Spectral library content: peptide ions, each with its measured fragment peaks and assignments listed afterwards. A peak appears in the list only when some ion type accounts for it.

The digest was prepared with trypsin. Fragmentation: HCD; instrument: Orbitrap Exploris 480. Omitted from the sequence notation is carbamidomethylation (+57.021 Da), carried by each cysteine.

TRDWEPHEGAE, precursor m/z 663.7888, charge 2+
148.059 154 <y1>; 235.119 131 <internal PH>; 461.708 707 <b7++>; 517.223 131 <b8-H2O++>; 526.230 602 <b8++>;
542.216 170 <y5>; 554.740 776 <b9++>; 559.269 124 <b4>; 590.260 319 <b10++>; 639.269 426 <y6>;
654.790 223 <parent-H2O++>; 688.304 1000 <b5>; 785.353 318 <b6>; 922.421 355 <b7>
How sure: almost certain

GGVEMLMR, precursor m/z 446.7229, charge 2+
129.101 247 <internal GV-CO>; 157.096 45 <internal GV>; 175.118 376 <y1>; 186.122 71 <a3>; 201.122 113 <internal VE-CO>;
214.117 190 <b3>; 229.116 104 <internal VE>; 245.130 53 <internal ML>; 289.131 97 <y2-NH3>; 306.157 173 <y2>;
343.161 49 <b4>; 419.240 278 <y3>; 550.280 650 <y4>; 661.311 191 <y5-H2O>; 679.322 1000 <y5>;
778.390 85 <y6>
How sure: almost certain

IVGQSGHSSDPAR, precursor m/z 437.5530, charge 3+
175.118 361 <y1>; 185.163 743 <a2>; 213.160 129 <b2>; 343.206 1000 <y3>; 376.175 113 <y7-H2O++>;
385.184 136 <y7++>; 448.203 124 <y9-H2O++>; 457.205 163 <y9++>; 512.232 83 <y10-H2O++>; 540.742 145 <y11-H2O++>;
541.235 100 <y11-NH3++>; 549.743 653 <y11++>; 599.279 284 <y12++>; 632.302 300 <y6>; 913.399 177 <y9>
How sure: almost certain

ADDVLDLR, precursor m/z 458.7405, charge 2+
158.091 79 <y1-NH3>; 159.076 181 <a2>; 169.060 77 <b2-H2O>; 175.118 331 <y1>; 187.070 249 <b2>;
288.201 586 <y2>; 302.096 323 <b3>; 403.231 168 <y3>; 516.311 365 <y4>; 615.379 207 <y5>;
730.407 1000 <y6>; 845.431 105 <y7>
How sure: almost certain